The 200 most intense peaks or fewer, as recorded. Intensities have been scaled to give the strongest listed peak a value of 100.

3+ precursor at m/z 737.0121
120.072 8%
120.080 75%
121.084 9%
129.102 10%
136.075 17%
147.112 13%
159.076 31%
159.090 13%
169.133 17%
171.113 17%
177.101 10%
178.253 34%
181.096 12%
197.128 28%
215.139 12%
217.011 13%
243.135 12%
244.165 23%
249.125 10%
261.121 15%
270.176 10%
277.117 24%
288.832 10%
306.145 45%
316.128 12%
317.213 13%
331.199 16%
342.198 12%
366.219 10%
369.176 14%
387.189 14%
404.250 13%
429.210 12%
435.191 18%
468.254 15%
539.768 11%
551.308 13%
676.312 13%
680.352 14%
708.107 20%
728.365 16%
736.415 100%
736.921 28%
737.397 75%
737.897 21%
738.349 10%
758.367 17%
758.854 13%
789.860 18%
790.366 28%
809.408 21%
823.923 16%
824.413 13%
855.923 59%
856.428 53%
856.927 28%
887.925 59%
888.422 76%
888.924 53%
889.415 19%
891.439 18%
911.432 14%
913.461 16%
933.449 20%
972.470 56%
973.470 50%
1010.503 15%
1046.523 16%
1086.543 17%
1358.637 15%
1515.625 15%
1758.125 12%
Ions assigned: y1 +K (147.11) | y2 +P (244.17) | y3 +S (331.20) | y4 +H (468.25) | y6 +LM[+15.9949] (728.37) | y8 +NA (913.46) | y13(2+) (789.86) | y15(2+) +PV (887.93) | b2 +TG (159.08) | b3 +F (306.15) | b4 +E (435.19) | y1-H2O (129.10) | y15-CH4SO(2+) (855.92) | int(PVFNAM[+15.9949]) (676.31) | imm. F (120.08) | imm. W (159.09) | imm. F M+1 (121.08) | y13(2+) M+1 (790.37) | y15-CH4SO(2+) M+1 (856.43) | y15-CH4SO(2+) M+2 (856.93) | y15(2+) M+1 (888.42) | y15(2+) M+2 (888.92)
Best candidate: TGFEPVFNAM[+15.9949]WNALM[+15.9949]HSPK
Assignment confidence: 99%
PTMs: oxidation on M10 and oxidation on M15
Calculated mass: 2208.0132 Da
Error: +0.6 ppm
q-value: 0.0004
Observed mass: 2208.014 Da

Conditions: The sample: organism: Saccharomyces cerevisiae. Digestion protease: trypsin. Frag. method: HCD.